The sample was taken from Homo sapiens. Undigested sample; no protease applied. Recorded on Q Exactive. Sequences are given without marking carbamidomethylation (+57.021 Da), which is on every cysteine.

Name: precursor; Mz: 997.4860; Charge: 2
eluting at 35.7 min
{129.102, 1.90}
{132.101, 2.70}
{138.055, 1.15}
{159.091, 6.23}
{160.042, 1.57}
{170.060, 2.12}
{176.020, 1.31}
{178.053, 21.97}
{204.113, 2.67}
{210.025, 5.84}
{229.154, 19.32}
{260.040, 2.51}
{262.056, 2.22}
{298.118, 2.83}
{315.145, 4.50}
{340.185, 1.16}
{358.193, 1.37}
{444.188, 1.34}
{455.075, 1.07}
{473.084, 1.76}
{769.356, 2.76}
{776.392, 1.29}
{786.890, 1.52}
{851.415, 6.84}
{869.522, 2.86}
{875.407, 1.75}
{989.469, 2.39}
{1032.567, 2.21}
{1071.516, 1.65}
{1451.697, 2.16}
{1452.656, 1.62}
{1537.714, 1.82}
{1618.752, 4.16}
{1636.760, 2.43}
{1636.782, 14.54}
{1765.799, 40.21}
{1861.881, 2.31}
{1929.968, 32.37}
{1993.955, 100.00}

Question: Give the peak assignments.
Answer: 132.101 -> y1, 229.154 -> y2, 358.193 -> y3, 869.522 -> y7, 1032.567 -> y8, 315.145 -> b2, 444.188 -> b3, 1537.714 -> b11, 769.356 -> b11^2, 1636.782 -> b12, 1765.799 -> b13, 340.185 -> y3-H2O, 298.118 -> b2-NH3, 1618.752 -> b12-H2O, 1993.955 -> p, 159.091 -> immonium W

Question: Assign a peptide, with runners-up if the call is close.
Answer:
1. WQEEM[+15.9949]ELYRQKVEPL - 99%

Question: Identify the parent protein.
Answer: Apolipoprotein A-I (APOA1, P02647), residues 132 to 146.